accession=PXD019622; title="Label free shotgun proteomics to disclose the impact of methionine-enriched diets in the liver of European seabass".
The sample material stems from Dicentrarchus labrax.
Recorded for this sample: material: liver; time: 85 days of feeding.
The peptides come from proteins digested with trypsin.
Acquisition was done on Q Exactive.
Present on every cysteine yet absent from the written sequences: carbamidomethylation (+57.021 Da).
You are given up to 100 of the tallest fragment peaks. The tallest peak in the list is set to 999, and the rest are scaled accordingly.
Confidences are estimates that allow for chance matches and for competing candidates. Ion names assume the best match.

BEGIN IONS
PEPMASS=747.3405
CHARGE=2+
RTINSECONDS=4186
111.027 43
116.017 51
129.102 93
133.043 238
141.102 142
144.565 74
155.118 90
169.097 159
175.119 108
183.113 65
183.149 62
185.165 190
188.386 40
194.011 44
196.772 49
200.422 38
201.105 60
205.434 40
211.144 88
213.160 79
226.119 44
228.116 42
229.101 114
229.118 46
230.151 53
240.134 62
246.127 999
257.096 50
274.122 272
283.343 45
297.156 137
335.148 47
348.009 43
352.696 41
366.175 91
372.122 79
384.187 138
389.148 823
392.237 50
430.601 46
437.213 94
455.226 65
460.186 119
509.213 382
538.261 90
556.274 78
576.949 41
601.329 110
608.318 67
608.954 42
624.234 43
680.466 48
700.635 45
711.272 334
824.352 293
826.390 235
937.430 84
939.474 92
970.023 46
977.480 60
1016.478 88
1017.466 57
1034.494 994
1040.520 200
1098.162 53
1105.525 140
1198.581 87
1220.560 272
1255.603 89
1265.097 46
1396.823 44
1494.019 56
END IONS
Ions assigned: 175.119 -> y1 +R, 335.148 -> y2 +C, 509.213 -> y4 +SS, 624.234 -> y5 +D, 711.272 -> y6 +S, 824.352 -> y7 +L, 937.430 -> y8 +I, 1034.494 -> y9 +P, 1105.525 -> y10 +A, 1220.560 -> y11 +D, 274.122 -> b2 +CL, 389.148 -> b3 +D, 460.186 -> b4 +A, 1016.478 -> y9-H2O, 1017.466 -> y9-NH3, 133.043 -> a1, 246.127 -> a2, 141.102 -> internal AP-CO, 169.097 -> internal AP, 183.149 -> internal PI-CO, 211.144 -> internal PI, 229.118 -> internal LD
Rank 1: CLDAPILSDSSCR
Confidence in the match: confident, 99%
Modified residues: only the fixed ones
Molecular formula: C59H100N18O23S2
Mass error: +1.0 ppm